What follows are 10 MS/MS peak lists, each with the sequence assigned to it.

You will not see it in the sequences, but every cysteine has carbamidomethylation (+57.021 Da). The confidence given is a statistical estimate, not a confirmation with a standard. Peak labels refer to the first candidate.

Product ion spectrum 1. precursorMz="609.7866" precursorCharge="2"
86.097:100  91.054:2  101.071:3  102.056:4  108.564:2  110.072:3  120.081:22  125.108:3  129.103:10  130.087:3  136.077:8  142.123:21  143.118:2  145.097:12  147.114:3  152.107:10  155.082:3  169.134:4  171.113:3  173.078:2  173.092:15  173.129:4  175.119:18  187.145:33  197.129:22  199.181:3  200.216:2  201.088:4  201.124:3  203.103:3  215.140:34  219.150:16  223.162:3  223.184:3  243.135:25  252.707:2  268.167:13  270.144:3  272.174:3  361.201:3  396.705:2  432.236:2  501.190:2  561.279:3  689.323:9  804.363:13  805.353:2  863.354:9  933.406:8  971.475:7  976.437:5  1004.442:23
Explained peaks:
y1 +R	175.119
y2 +W	361.201
y3 +A	432.236
y4 +E	561.279
y6 +DQ	804.363
y7 +E	933.406
y8 +A	1004.442
b2 +LT	215.140
b2-H2O	197.129
b3-H2O	268.167
a2	187.145
internal TA-CO	145.097
internal TA-H2O	155.082
internal TA	173.092
internal AE	201.088
immonium L/I	86.097
immonium Q	101.071
immonium E	102.056
Proposed peptides:
- LTAEDQEAWR (prob. 0.90)

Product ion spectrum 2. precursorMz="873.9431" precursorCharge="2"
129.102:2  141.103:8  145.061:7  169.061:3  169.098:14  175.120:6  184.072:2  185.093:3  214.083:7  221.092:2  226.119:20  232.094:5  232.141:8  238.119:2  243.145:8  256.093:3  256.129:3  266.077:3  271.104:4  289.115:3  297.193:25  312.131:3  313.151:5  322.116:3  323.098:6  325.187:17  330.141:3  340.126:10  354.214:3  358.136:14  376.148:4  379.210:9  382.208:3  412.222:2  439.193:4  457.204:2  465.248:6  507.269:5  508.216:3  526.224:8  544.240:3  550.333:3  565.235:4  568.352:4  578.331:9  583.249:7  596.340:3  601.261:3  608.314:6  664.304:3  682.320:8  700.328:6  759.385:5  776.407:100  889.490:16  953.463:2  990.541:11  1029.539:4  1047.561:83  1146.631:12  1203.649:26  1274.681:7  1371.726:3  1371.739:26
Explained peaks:
y1 +R	175.120
y2 +G	232.141
y3 +F	379.210
y4 +Q	507.269
y5 +T	608.314
y7 +PA	776.407
y8 +L	889.490
y9 +T	990.541
y10 +G	1047.561
y11 +V	1146.631
y12 +G	1203.649
y13 +A	1274.681
y14 +P	1371.739
b2 +SG	145.061
b3 +S	232.094
b4 +G	289.115
b5 +S	376.148
b7 +PA	544.240
b8 +G	601.261
b9 +V	700.328
y7-NH3	759.385
y10-H2O	1029.539
b3-H2O	214.083
b4-H2O	271.104
b5-H2O	358.136
b7-H2O	526.224
b8-H2O	583.249
b9-H2O	682.320
b12-H2O	953.463
internal PA-CO	141.103
internal PA	169.098
internal SP	185.093
internal PAG	226.119
internal SPA-H2O	238.119
internal SPA	256.129
internal GSPA	313.151
internal PAGV	325.187
internal PAGVG	382.208
Proposed peptides:
- SGSGSPAGVGTLPATQFGR (prob. 0.99)

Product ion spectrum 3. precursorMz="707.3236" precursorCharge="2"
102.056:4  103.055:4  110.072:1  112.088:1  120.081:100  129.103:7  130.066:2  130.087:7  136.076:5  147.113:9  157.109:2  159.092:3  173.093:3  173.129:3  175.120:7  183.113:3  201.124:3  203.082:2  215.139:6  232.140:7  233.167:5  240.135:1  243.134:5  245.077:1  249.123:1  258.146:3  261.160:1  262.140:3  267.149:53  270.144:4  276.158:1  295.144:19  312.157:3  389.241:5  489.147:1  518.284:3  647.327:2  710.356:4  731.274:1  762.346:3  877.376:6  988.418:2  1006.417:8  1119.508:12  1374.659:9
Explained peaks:
y1 +K	147.113
y2 +E	276.158
y3 +L	389.241
y4 +E	518.284
y5 +E	647.327
y6 +D	762.346
y7 +D	877.376
y8 +E	1006.417
y9 +L	1119.508
b2 +FF	295.144
y1-H2O	129.103
y1-NH3	130.087
y2-H2O	258.146
y8-H2O	988.418
a2	267.149
internal LE-CO	215.139
internal FL-CO	233.167
internal LE	243.134
internal ED	245.077
internal FL	261.160
internal EDDE	489.147
immonium E	102.056
immonium F	120.081
Proposed peptides:
- FFLEDDEELEK (prob. 0.99)

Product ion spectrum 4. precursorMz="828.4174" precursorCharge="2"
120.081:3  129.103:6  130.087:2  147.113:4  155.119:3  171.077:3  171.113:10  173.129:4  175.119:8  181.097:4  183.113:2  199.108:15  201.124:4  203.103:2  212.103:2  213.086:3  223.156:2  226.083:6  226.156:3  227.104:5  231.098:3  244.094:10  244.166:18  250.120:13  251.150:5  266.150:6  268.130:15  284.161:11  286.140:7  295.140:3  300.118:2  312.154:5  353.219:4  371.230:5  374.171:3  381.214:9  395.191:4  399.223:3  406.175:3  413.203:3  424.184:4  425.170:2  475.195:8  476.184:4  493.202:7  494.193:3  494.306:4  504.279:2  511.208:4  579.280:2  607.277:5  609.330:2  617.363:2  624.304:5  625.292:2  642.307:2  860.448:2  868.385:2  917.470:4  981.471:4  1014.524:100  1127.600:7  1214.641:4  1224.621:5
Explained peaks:
y1 +R	175.119
y4 +TVE	504.279
y5 +L	617.363
y8 +GGE	860.448
y9 +G	917.470
y10 +P	1014.524
y11 +L	1127.600
y12 +S	1214.641
b2 +EN	244.094
b6	642.307
b2-H2O	226.083
b4-H2O	424.184
b4-NH3	425.170
b6-H2O	624.304
internal PT-CO	171.113
internal SL-CO	173.129
internal PT-H2O	181.097
internal SL-H2O	183.113
internal PT	199.108
internal SL	201.124
internal NP	212.103
internal PTS-H2O	268.130
internal PTS	286.140
internal PTSL	399.223
Proposed peptides:
- ENPTSLPGGGELTVER (prob. 0.99)

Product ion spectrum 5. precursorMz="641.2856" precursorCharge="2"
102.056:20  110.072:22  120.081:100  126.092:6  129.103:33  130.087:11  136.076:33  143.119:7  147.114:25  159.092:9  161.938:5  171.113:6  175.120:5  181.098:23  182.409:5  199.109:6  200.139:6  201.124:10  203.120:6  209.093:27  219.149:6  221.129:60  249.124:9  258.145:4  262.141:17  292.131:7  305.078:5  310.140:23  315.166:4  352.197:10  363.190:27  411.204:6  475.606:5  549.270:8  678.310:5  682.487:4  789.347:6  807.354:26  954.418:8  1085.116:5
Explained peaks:
y1 +K	147.114
y2 +D	262.141
y3 +T	363.190
y4 +W	549.270
y5 +E	678.310
y6 +E	807.354
y7 +F	954.418
y1-H2O	129.103
y1-NH3	130.087
y6-H2O	789.347
b2-H2O	209.093
b3-H2O	310.140
a1	102.056
a2	199.109
internal TF-CO	221.129
internal TF	249.124
immonium F	120.081
immonium W	159.092
Proposed peptides:
- EPTFEEWTDK (prob. 0.99)

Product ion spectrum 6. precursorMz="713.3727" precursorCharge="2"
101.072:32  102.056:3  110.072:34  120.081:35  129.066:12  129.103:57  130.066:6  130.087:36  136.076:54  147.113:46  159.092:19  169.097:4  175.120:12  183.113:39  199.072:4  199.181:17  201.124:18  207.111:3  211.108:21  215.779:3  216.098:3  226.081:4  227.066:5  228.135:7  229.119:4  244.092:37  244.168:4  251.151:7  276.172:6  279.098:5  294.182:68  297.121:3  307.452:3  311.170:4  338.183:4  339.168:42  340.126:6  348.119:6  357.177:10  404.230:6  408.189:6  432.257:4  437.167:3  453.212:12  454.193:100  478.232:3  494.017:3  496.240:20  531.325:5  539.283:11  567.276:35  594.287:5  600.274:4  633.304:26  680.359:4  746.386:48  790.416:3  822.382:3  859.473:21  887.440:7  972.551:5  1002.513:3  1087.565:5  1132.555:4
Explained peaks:
y1 +K	147.113
y2 +F	294.182
y4 +SD	496.240
y5 +H	633.304
y6 +L	746.386
y7 +I	859.473
y8 +L	972.551
y9 +D	1087.565
b2 +(pyro)-QV	211.108
b3 +Q	339.168
b4 +D	454.193
b5 +L	567.276
b6 +I	680.359
b10	1132.555
y1-H2O	129.103
y1-NH3	130.087
y2-H2O	276.172
y4-H2O	478.232
b4-NH3	437.167
a2	183.113
a3	311.170
a5	539.283
internal DL-CO	201.124
internal QD-CO	216.098
internal VQ	228.135
internal DL	229.119
internal QD	244.092
internal LH	251.151
internal LHS	338.183
internal HSD	340.126
internal QDL	357.177
internal LHSD	453.212
immonium Q	101.072
immonium H	110.072
immonium F	120.081
Proposed peptides:
- (pyro)-QVQDLILHSDFK (prob. 0.99)

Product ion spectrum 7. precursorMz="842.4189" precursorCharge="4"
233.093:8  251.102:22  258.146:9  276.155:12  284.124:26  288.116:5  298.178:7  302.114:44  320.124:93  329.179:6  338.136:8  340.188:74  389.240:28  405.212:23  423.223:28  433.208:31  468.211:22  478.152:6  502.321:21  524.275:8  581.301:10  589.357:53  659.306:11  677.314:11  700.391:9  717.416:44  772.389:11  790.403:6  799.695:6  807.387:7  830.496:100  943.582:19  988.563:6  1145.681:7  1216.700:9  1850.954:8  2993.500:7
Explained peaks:
y2 +EK	276.155
y3 +L	389.240
y4 +L	502.321
y5 +S	589.357
y6 +Q	717.416
y7 +L	830.496
y8 +L	943.582
y10 +TT	1145.681
y11 +A	1216.700
b2 +YS	251.102
b3 +S	338.136
b6 +IPE	677.314
b7 +I	790.403
y2-H2O	258.146
y6-NH3	700.391
b2-H2O	233.093
b3-H2O	320.124
b4-H2O	433.208
b6-H2O	659.306
b7-H2O	772.389
internal PAD	284.124
internal SIP	298.178
internal LSQ	329.179
internal IPE	340.188
internal PSPAD	468.211
internal PEIPS	524.275
Proposed peptides:
- YSSIPEIPSPADLSQM(ox)DSSEATTLLQSLLEK (prob. 0.90)

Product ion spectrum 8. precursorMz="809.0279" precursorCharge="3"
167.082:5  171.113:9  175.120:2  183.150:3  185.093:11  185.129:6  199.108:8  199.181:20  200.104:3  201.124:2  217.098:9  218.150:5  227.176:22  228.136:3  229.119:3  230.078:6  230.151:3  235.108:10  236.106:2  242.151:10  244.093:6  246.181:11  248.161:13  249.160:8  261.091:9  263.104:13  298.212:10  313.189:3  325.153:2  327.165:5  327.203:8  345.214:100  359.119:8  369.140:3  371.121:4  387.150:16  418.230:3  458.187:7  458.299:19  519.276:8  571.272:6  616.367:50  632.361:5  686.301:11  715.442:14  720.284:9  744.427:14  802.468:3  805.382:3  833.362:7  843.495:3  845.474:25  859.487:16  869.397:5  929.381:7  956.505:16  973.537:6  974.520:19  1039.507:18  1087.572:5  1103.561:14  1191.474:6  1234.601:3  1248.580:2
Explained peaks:
y2 +TK	248.161
y3 +P	345.214
y4 +L	458.299
y6 +GT	616.367
y7 +V	715.442
y8 +S	802.468
y9 +G	859.487
y10 +D	974.520
y11 +E	1103.561
y12 +M	1234.601
b2 +FD	263.104
b7	720.284
b8 +L	833.362
b11 +DNE	1191.474
y2-H2O	230.151
y3-H2O	327.203
y10-H2O	956.505
a2	235.108
internal PS-H2O	167.082
internal PT-CO	171.113
internal PS	185.093
internal AL	185.129
internal PT	199.108
internal LD-CO	201.124
internal LD	229.119
internal DN	230.078
internal NE	244.093
internal EM	261.091
internal DNE	359.119
internal DPSS	387.150
internal PSSDA	458.187
internal PSSDAL	571.272
Proposed peptides:
- FDPSSDALDNEMEDGSVGTLPTK (prob. 0.99)

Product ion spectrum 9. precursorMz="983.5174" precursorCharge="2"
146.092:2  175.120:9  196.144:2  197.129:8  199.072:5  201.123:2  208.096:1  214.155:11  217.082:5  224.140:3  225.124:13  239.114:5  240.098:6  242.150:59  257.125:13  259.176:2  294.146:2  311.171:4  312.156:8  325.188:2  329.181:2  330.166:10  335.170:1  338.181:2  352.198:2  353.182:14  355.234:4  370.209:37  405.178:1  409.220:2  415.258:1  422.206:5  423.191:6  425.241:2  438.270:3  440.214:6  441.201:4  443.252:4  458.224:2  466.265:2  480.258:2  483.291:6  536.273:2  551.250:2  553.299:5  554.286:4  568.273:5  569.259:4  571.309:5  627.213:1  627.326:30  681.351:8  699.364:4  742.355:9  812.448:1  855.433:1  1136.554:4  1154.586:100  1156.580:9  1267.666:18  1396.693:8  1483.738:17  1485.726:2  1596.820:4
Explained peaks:
y1 +R	175.120
y2 +Y	338.181
y3 +A	409.220
y4 +A	480.258
y5 +F	627.326
y6 +D	742.355
y7 +I	855.433
y10 +PTT	1154.586
y11 +L	1267.666
y12 +E	1396.693
y13 +S	1483.738
y14 +L	1596.820
b2 +LQ	242.150
b3 +Q	370.209
b4 +L	483.291
b6 +SE	699.364
b7 +L	812.448
y10-H2O	1136.554
b2-H2O	224.140
b2-NH3	225.124
b3-H2O	352.198
b3-NH3	353.182
b4-NH3	466.265
b5-NH3	553.299
b6-H2O	681.351
a2	214.155
internal SE-H2O	199.072
internal LS	201.123
internal SE	217.082
internal QQ	257.125
internal QLS-H2O	311.171
internal LSE-H2O	312.156
internal QLS	329.181
internal LSE	330.166
internal DFAA	405.178
internal LSEL	443.252
internal QLSE	458.224
Proposed peptides:
- LQQLSELPTTIDFAAYR (prob. 0.99)

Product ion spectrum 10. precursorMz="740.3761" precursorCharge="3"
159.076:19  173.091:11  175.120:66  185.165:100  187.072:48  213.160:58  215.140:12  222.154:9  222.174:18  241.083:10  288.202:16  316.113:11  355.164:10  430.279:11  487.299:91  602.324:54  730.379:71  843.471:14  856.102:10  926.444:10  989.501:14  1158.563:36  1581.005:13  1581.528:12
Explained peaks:
y1 +R	175.120
y2 +L	288.202
y4 +AA	430.279
y5 +G	487.299
y6 +D	602.324
y7 +Q	730.379
y8 +I	843.471
y11 +GEE	1158.563
b2 +IV	213.160
a2	185.165
internal SA	159.076
internal AT	173.091
internal GE	187.072
internal GEE	316.113
Proposed peptides:
- IVTSSGSSATAVGEEIQDGAALR (prob. 0.90)

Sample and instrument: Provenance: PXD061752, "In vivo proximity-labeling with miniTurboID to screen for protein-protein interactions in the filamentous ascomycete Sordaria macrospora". The analysed material came from Sordaria macrospora. Digestion: trypsin. Spectra were acquired on Q Exactive HF. Fragment m/z values are singly charged equivalents where a charge could be assigned, and as recorded otherwise.